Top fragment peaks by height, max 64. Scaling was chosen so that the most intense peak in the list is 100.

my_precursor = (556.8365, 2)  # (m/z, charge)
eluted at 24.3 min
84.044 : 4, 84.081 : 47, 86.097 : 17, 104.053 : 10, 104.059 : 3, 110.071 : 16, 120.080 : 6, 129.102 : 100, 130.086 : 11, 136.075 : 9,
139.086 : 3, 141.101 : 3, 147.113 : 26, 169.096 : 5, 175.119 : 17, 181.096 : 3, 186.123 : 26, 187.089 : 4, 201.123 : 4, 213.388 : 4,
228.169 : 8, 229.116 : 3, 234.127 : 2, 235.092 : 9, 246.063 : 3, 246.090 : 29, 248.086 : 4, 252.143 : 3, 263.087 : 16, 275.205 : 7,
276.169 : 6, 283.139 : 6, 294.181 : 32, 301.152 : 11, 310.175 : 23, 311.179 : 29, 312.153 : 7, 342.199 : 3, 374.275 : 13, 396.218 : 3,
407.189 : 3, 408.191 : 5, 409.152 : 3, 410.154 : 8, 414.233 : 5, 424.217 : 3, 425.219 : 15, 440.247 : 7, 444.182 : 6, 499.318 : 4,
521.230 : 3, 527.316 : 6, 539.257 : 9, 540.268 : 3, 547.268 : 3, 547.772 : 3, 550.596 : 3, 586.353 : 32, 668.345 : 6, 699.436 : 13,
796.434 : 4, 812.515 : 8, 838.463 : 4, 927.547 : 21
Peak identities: 129.102: y1-H2O | 84.081: imm K-NH3 | 586.353: y5 | 147.113: y1 | 186.123: b2 | 927.547: y8 | 86.097: imm L/I | 374.275: y3 | 699.436: y6 | 301.152: b3 | 130.086: y1-NH3 | 812.515: y7 | 275.205: y2 | 312.153: internal PDV | 440.247: internal PDVK | 527.316: b5 | 283.139: b3-H2O | 414.233: b4 | 169.096: b2-NH3 | 499.318: a5 | 838.463: b8 | 396.218: b4-H2O | 342.199: internal DLL
Putative peptide: GKDLLPDVKK
Confidence: firm, 99%
Error: -1.5 ppm; Share of listed intensity explained: 54%; Bonds covered: 7 of 9

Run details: Origin (species): Maribacter sp. MAR_2009_72. Digestion: trypsin. The mass spectrometer used was Q Exactive HF, with HCD as the fragmentation method.